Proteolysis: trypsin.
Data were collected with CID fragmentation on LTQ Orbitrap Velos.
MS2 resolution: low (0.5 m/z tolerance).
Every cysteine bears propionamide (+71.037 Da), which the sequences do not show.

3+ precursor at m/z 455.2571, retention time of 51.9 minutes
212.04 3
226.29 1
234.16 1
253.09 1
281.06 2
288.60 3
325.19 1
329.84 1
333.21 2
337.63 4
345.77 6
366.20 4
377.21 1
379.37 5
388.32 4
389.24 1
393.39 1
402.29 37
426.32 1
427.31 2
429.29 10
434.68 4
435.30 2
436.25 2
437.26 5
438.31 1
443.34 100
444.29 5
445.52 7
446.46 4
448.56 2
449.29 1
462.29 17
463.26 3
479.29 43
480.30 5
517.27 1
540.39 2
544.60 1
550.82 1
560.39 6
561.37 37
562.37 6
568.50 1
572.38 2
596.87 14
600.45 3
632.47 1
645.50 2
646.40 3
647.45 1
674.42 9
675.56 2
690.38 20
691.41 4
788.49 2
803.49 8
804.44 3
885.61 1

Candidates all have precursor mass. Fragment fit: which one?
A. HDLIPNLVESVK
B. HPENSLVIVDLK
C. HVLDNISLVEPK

The answer is A, HDLIPNLVESVK.

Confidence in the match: 0.99
Assigned peaks:
345.77  b6++
366.20  b3
402.29  b7++
443.34  y8++
462.29  y4
463.26  y4 isotope
479.29  b4
480.30  b4 isotope
561.37  y5
562.37  y5 isotope
600.45  b11-H2O++
674.42  y6
675.56  y6 isotope
690.38  b6
691.41  b6 isotope
788.49  y7
803.49  b7
804.44  b7 isotope